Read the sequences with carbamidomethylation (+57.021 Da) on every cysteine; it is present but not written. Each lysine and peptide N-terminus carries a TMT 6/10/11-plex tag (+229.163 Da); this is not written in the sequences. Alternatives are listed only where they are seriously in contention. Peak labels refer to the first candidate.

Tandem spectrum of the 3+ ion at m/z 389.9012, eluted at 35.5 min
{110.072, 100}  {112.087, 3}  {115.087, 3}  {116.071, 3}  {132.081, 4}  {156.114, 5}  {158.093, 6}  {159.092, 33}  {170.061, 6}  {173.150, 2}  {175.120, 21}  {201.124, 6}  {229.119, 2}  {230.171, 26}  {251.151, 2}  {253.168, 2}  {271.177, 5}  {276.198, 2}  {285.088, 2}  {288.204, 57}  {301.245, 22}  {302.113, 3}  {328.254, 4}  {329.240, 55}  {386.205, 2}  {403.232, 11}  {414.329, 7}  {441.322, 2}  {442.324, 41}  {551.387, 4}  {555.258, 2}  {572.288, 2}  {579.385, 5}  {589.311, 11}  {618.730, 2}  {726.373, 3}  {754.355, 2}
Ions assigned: immonium H (110.07) | immonium R-NH3 (112.09) | y1-NH3 (158.09) | immonium W (159.09) | y1 (175.12) | int DL-CO (201.12) | int DL (229.12) | cleaved tag (230.17) | int LH (251.15) | y2-NH3 (271.18) | y2 (288.20) | a1 (301.25) | int WD (302.11) | b1 (329.24) | y3-NH3 (386.21) | y3 (403.23) | a2 (414.33) | b2 (442.32) | a3 (551.39) | y4-NH3 (572.29) | b3 (579.39) | y4 (589.31) | y5 (726.37)
Proposed sequence: VLHWDLR
Conf.: 0.99
Mods: only the fixed ones; Elemental formula: C52[13C]4H87N14[15N]O12; Monoisotopic mass: 1166.6763 Da; Share of listed intensity explained: 91%; Protein: Matrix remodeling-associated protein 8 (MXRA8, Q9BRK3); Location: 72-78; Residues whose order the peaks leave open: none

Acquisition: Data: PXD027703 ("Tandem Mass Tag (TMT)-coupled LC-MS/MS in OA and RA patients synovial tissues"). Organism of origin: Homo sapiens. Cleavage enzyme: trypsin. Instrument used: Q Exactive. Fragmentation used: HCD.